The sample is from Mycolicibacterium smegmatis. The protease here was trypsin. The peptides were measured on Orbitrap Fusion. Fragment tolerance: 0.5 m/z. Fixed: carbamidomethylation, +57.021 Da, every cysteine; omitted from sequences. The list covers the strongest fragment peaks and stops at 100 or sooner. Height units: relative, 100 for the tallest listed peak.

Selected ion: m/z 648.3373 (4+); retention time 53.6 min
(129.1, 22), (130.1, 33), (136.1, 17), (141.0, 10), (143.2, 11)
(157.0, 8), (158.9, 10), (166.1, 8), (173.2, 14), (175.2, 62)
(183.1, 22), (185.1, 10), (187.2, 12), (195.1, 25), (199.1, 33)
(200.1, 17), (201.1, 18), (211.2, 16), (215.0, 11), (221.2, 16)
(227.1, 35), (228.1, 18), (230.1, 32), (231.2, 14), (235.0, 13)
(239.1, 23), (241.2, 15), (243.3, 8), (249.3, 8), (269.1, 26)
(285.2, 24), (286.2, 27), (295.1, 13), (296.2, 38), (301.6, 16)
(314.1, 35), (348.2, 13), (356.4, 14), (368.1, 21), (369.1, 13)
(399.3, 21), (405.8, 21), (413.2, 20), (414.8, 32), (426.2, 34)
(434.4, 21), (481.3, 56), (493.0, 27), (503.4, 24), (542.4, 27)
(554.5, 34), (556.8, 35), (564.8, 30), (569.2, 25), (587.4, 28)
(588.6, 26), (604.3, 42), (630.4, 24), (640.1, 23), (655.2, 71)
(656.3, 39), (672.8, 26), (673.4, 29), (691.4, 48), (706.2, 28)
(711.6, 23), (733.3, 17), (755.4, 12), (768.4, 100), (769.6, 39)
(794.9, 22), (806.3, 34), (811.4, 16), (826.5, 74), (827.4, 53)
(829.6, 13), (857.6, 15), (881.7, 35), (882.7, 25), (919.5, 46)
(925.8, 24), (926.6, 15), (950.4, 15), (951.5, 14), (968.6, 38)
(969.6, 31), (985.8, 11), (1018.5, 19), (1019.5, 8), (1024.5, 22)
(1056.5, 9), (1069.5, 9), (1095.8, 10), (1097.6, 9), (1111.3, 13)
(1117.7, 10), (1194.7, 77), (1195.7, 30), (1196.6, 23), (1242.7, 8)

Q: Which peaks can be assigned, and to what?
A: y1+ +R = 175.2, y4+ +GGH = 426.2, y5+ +Q = 554.5, y6+ +T = 655.2, y7+ +L = 768.4, y9+ +SI = 968.6, y10+ +E = 1097.6, y11+ +P = 1194.7, b2+ +HT = 239.1, b3+ +E = 368.1, b4+ +L = 481.3, b4++ = 241.2, b6+ +PI = 691.4, b7++ +H = 414.8, b10++ +GVQ = 556.8, b11++ +F = 630.4, b22+++ = 806.3, y2-NH3+ = 295.1, b2-H2O+ = 221.2, b6-H2O+ = 673.4, a2+ = 211.2, y8+ or y16++ = 881.7, y6+ isotope = 656.3, y7+ isotope = 769.6, y11+ isotope = 1195.7

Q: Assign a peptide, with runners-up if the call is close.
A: HTELPIHGVQFHPESILTQGGHR - 0.99

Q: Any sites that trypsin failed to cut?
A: None present.

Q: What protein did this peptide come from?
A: Anthranilate synthase component II trpG (trpG, I7FCA3), residues 164 to 186.

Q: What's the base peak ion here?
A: You are looking at y7+ at m/z 768.4, which corresponds to the last 7 residues (LTQGGHR), charge 1+.